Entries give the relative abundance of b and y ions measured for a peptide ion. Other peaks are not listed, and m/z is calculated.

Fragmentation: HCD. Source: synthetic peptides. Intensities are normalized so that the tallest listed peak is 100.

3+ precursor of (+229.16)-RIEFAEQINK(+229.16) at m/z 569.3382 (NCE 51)
	193.639, 41 [b1^2]
	250.181, 4 [b2^2]
	314.703, 100 [b3^2]
	366.234, 2 [y4^2]
	376.276, 52 [y1]
	386.271, 42 [b1]
	388.237, 21 [b4^2]
	423.755, 14 [b5^2]
	488.277, 18 [b6^2]
	490.319, 75 [y2]
	499.355, 6 [b2]
	552.306, 4 [b7^2]
	603.403, 17 [y3]
	628.398, 40 [b3]
	731.461, 10 [y4]
	775.466, 21 [b4]
	846.503, 13 [b5]
	931.541, 4 [y6]
	975.546, 20 [b6]
	1103.605, 3 [b7]

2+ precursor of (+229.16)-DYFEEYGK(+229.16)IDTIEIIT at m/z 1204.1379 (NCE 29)
	233.150, 1 [y2]
	345.197, 10 [b1]
	508.260, 5 [b2]
	655.329, 4 [b3]
	745.882, 8 [b8^2]
	784.371, 5 [b4]
	802.424, 9 [b9^2]
	859.938, 52 [b10^2]
	910.461, 17 [b11^2]
	913.414, 6 [b5]
	967.003, 26 [b12^2]
	1031.525, 100 [b13^2]
	1032.043, 71 [y15^2]
	1076.477, 3 [b6]
	1088.067, 98 [b14^2]
	1144.609, 61 [b15^2]
	1331.798, 2 [y10]
	1494.862, 1 [y11]

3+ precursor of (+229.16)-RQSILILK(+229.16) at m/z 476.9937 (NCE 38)
	193.639, 5 [b1^2]
	257.669, 4 [b2^2]
	301.185, 24 [b3^2]
	357.727, 28 [b4^2]
	376.276, 86 [y1]
	386.271, 6 [b1]
	414.269, 46 [b5^2]
	470.811, 28 [b6^2]
	489.360, 100 [y2]
	527.353, 11 [b7^2]
	602.444, 53 [y3]
	714.446, 19 [b4]
	715.528, 19 [y4]
	827.530, 18 [b5]
	940.614, 8 [b6]

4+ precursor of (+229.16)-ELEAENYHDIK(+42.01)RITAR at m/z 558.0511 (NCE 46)
	175.119, 38 [y1]
	246.156, 8 [y2]
	308.698, 2 [y5^2]
	347.204, 16 [y3]
	359.213, 80 [b1]
	384.560, 12 [y9^3]
	393.751, 3 [y6^2]
	450.293, 40 [y7^2]
	460.288, 19 [y4]
	472.297, 65 [b2]
	507.806, 33 [y8^2]
	576.336, 23 [y9^2]
	601.339, 100 [b3]
	657.867, 6 [y10^2]
	672.377, 40 [b4]
	714.889, 4 [y11^2]
	801.419, 24 [b5]
	915.462, 10 [b6]

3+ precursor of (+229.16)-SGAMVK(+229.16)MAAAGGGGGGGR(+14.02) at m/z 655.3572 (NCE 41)
	189.135, 100 [y1]
	246.156, 6 [y2]
	303.178, 8 [y3]
	317.202, 38 [b1]
	360.199, 7 [y4]
	374.224, 32 [b2]
	417.220, 11 [y5]
	445.261, 71 [b3]
	474.242, 9 [y6]
	516.817, 74 [b6^2]
	531.263, 15 [y7]
	576.301, 71 [b4]
	582.338, 51 [b7^2]
	588.285, 55 [y8]
	617.856, 38 [b8^2]
	645.351, 15 [y13^2]
	653.375, 18 [b9^2]
	659.322, 52 [y9]
	675.370, 38 [b5]
	730.359, 49 [y10]
	760.405, 15 [y15^2]
	774.426, 7 [b13^2]
	801.396, 48 [y11]
	831.447, 8 [b15^2]
	932.437, 30 [y12]

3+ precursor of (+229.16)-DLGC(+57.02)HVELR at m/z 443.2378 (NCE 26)
	175.119, 11 [y1]
	258.661, 1 [y4^2]
	288.203, 45 [y2]
	327.190, 48 [y5^2]
	345.197, 34 [b1]
	406.700, 86 [b5^2]
	407.205, 32 [y6^2]
	417.246, 67 [y3]
	435.716, 8 [y7^2]
	456.234, 26 [b6^2]
	458.281, 9 [b2]
	492.258, 46 [y8^2]
	515.303, 32 [b3]
	516.314, 100 [y4]
	520.755, 45 [b7^2]
	577.297, 5 [b8^2]
	653.373, 27 [y5]
	675.333, 72 [b4]
	812.392, 6 [b5]
	813.404, 4 [y6]
	870.425, 2 [y7]

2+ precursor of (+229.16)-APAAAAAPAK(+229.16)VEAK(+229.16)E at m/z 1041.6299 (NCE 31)
	301.207, 60 [b1]
	469.297, 9 [b3]
	505.318, 13 [y2]
	540.334, 18 [b4]
	576.355, 23 [y3]
	611.371, 12 [b5]
	665.411, 17 [y8^2]
	682.409, 26 [b6]
	700.929, 9 [y9^2]
	705.398, 10 [y4]
	753.446, 50 [b7]
	753.956, 13 [b12^2]
	789.474, 9 [b13^2]
	891.530, 100 [y14^2]
	968.103, 25 [b14^2]
	1329.814, 30 [y8]
	1400.851, 8 [y9]

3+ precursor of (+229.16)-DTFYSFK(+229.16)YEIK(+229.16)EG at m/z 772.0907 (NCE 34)
	345.197, 100 [b1]
	446.245, 38 [b2]
	562.340, 60 [y3]
	593.313, 44 [b3]
	662.897, 22 [y7^2]
	674.371, 51 [b7^2]
	675.424, 57 [y4]
	736.432, 32 [y8^2]
	755.903, 40 [b8^2]
	756.377, 56 [b4]
	779.948, 43 [y9^2]
	804.466, 34 [y5]
	820.424, 79 [b9^2]
	843.409, 25 [b5]
	861.479, 32 [y10^2]
	876.966, 23 [b10^2]
	935.014, 16 [y11^2]
	967.530, 47 [y6]
	985.537, 46 [y12^2]
	990.477, 16 [b6]